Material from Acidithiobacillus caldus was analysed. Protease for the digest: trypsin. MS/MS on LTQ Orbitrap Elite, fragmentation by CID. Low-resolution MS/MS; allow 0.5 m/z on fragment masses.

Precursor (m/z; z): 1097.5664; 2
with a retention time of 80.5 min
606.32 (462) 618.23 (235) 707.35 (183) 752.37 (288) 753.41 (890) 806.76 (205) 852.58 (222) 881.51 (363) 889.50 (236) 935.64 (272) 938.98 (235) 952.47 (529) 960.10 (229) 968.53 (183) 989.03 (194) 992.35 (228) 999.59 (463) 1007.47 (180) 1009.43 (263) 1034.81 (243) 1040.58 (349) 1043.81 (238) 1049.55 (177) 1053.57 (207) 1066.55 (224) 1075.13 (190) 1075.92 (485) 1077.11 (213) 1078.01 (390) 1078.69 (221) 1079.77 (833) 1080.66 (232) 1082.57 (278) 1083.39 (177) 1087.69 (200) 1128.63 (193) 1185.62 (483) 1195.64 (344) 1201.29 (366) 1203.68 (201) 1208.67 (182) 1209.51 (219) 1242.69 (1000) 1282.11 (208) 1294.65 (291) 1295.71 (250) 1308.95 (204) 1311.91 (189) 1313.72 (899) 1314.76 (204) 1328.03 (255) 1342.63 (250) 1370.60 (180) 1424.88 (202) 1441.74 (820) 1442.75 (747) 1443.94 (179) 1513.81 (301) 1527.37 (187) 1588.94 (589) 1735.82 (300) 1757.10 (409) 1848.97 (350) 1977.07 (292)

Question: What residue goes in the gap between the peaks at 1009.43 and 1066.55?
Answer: Spacing 57.12 -> glycine (G), residue mass 57.02.

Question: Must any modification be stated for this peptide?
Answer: No reportable modification.

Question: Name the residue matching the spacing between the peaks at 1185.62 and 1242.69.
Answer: Observed difference: 57.07. Matching residue: glycine (G). Residue mass: 57.02.

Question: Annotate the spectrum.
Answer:
606.32	y5
752.37	b7
753.41	y6
852.58	y7
881.51	b8
935.64	y17²⁺
952.47	b9
992.35	y18²⁺ or b10-NH3
999.59	y8
1009.43	b10
1040.58	y19²⁺
1049.55	b11-NH3
1066.55	b11
1128.63	y9
1185.62	y10
1195.64	b12
1242.69	y11
1313.72	y12
1314.76	y12 13C
1342.63	b13
1441.74	b14
1442.75	y13
1443.94	y13 13C
1513.81	y14
1588.94	b15
1735.82	b16
1848.97	b17
1977.07	b18

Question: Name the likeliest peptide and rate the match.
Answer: NPLLDQAEAGGEFVFFIQKA (confidence 99%)